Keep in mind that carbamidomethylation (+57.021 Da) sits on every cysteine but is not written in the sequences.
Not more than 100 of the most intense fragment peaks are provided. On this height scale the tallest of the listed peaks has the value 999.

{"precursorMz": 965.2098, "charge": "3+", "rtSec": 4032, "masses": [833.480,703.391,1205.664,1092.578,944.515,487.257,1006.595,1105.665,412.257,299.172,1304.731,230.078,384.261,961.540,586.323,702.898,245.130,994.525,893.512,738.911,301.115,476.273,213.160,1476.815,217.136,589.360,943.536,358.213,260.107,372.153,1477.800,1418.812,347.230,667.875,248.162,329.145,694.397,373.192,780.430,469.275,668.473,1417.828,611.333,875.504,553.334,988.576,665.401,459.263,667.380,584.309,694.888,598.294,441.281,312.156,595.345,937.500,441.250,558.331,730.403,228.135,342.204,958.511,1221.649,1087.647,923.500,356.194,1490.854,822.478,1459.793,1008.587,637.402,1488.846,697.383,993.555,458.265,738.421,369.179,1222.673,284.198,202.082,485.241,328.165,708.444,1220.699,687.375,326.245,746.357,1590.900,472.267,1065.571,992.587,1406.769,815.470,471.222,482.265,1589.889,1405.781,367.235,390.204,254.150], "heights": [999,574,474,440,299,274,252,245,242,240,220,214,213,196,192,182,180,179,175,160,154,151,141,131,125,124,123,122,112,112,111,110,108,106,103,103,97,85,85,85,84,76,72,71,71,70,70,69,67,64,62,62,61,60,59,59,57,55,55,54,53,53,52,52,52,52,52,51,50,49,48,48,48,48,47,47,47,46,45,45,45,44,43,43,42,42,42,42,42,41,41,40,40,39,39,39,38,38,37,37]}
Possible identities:
1. ALGGIGPVDLLVN[+0.9840]NAALVIMQPFLEVTK (80%)
2. ALGGIGPVDLLVNN[+0.9840]AALVIMQPFLEVTK (15%)
Localization is not certain.
Measured neutral mass: 2892.608 Da
What each peak is (top candidate):
202.08	int. N[+0.9840]N-CO
213.16	int. LV
217.14	int. PF-CO
228.14	int. LGG
230.08	int. N[+0.9840]N
245.13	int. PF
248.16	y_2
254.15	int. GPV
260.11	int. MQ
284.20	int. ALV
299.17	b_4
301.12	int. N[+0.9840]NA
312.16	int. PVD
326.25	int. LLV
329.15	int. VN[+0.9840]N
342.20	int. DLL
347.23	y_3
358.21	int. PFL
367.24	int. IGPV
369.18	int. GPVD
372.15	int. N[+0.9840]NAA
373.19	int. IMQ
384.26	a_5
390.20	int. FLE
412.26	b_5
441.28	a_6
458.27	y_4-H2O
469.28	b_6
472.27	y_8-H2O++
476.27	y_4
487.26	int. PFLE
586.32	int. PFLEV
589.36	y_5
637.40	a_8
665.40	b_8
687.38	int. PFLEVT
780.43	b_9
815.47	y_7-H2O
833.48	y_7
875.50	b_10-H2O
893.51	b_10
943.54	y_8-H2O
944.52	y_17++
961.54	y_8
988.58	b_11-H2O
1006.60	b_11
1087.65	b_12-H2O
1092.58	y_9
1105.67	b_12
1205.66	y_10
1220.70	b_13
1304.73	y_11
1405.78	b_15
1417.83	y_12
1459.79	b_16-NH3
1476.82	b_16
1488.85	y_13
1589.89	b_17
1590.90	b_17 isotope

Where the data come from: Experimental condition: material: lung. Proteins were cut into peptides with trypsin. Note that fragmentation was by HCD.